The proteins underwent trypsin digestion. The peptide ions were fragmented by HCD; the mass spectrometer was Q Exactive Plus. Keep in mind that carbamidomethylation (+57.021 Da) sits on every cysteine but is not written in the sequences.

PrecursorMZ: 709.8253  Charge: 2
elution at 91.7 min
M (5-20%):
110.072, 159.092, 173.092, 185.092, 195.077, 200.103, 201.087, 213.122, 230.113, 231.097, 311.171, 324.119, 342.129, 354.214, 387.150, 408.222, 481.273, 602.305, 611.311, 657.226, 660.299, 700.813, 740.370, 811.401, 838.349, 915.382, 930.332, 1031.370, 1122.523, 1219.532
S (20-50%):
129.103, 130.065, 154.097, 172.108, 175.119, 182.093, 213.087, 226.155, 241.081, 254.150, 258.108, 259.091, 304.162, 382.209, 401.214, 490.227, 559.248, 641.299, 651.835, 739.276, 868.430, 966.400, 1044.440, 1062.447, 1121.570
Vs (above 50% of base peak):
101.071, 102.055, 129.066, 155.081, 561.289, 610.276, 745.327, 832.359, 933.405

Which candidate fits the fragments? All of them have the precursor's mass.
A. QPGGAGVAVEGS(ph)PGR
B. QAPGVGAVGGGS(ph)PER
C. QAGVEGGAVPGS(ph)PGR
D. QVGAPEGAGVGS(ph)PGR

B (QAPGVGAVGGGS(ph)PER).

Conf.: almost certain
Ion assignments:
a1: 101.07
immonium E: 102.06
a2: 172.11
y1: 175.12
b2-H2O: 182.09
b2: 200.10
int. PGV: 254.15
y2: 304.16
int. PGVG: 311.17
int. PGVGA: 382.21
y3: 401.21
int. PGVGAV: 481.27
y13-H3PO4^2+: 561.29
y13^2+: 610.28
y7-H3PO4: 641.30
parent-H2O^2+: 700.81
y7: 739.28
y8-H3PO4: 740.37
y9-H3PO4: 811.40
y8: 838.35
y10-H3PO4: 868.43
y10: 966.40
y13-H3PO4: 1121.57